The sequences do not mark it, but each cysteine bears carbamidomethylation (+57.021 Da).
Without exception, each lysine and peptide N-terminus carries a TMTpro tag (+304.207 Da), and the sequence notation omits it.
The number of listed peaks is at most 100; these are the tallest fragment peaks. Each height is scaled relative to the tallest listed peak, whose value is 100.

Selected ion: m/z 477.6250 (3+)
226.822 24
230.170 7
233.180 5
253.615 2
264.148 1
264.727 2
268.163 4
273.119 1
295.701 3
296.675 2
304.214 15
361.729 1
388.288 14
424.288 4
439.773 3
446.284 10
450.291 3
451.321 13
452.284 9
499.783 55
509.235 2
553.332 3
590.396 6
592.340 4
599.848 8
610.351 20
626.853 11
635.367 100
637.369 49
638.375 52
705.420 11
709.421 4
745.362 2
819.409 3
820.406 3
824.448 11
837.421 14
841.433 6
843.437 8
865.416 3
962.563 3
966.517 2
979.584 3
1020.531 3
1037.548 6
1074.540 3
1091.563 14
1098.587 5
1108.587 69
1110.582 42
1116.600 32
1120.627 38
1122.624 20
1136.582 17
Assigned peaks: 295.701 y2-NH3++, 304.214 y2++, 361.729 y3++, 424.288 a1, 439.773 y5++, 451.321 y1, 452.284 b1, 553.332 b2, 590.396 y2-NH3, 592.340 b3-H2O, 610.351 b3, 705.420 y3-NH3, 709.421 b4, 824.448 b5, 962.563 y6-NH3, 979.584 y6
Top hit: FTGVDRK 99%
Modified residues: only the fixed ones
Explained intensity: 15%
Bond coverage: 6 of 6
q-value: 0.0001
Neutral mass: 1429.853 Da
Residues the ladder does not order: none

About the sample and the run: Digestion: trypsin. Data were collected on Orbitrap Fusion Lumos.